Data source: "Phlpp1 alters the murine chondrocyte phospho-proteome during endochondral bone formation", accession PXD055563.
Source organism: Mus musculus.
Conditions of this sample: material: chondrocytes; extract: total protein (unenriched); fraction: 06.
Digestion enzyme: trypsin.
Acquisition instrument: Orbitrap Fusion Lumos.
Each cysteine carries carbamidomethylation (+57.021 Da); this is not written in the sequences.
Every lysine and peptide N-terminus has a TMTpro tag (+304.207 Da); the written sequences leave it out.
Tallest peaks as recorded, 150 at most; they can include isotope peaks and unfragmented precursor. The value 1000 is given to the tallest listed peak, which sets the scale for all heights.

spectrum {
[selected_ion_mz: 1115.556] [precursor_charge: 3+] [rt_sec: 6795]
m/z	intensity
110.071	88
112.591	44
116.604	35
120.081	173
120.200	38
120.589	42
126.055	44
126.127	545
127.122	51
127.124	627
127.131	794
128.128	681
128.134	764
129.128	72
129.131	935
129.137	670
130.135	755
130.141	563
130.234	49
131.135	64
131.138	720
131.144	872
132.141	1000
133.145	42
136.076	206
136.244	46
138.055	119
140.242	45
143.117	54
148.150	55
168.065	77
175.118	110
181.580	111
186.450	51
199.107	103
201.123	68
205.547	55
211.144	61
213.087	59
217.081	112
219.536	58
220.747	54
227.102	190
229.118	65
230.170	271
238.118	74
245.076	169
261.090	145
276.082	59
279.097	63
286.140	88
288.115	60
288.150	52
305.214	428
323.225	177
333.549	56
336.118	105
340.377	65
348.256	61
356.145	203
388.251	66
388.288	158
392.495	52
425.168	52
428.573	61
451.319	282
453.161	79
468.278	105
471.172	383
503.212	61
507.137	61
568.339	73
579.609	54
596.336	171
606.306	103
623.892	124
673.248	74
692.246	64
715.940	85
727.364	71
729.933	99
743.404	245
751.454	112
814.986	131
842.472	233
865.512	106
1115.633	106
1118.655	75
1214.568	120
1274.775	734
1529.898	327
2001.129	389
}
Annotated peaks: 279.097 = y_2 +EM, 468.278 = b_1 +Y, 596.336 = b_3 +GA, 743.404 = b_4 +F, 842.472 = b_5 +V, 1274.775 = b_6 +K, 729.933 = b_8^2 +PS, 1529.898 = b_9 +A, 814.986 = b_10^2 +V, 865.512 = b_11^2 +T, 2001.129 = b_14 +VGD, 261.090 = y_2-H2O, 568.339 = a_3, 286.140 = internal GLD, 336.118 = internal DYG, 356.145 = internal PEE, 471.172 = internal PEED, 503.212 = internal FPEE, 120.081 = F immonium, 136.076 = Y immonium, 305.214 = intact tag, 126.127 = reporter, 127.122 = reporter, 127.124 = reporter, 127.131 = reporter, 128.128 = reporter, 128.134 = reporter, 129.128 = reporter, 129.131 = reporter, 129.137 = reporter, 130.135 = reporter, 130.141 = reporter, 131.135 = reporter, 131.138 = reporter, 131.144 = reporter, 132.141 = reporter, 133.145 = reporter
Suggested sequence: YGAFVKPSAVTVGDFPEEDYGLDEM
Confidence: high
Not ruled out: -
PTMs: only the fixed ones
Elemental formula: C140[13C]14H228N28[15N]4O48S
Theoretical neutral mass: 3343.6456 Da
Backbone bonds with an ion: 11 of 24
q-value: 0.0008
Protein's organism: Mus musculus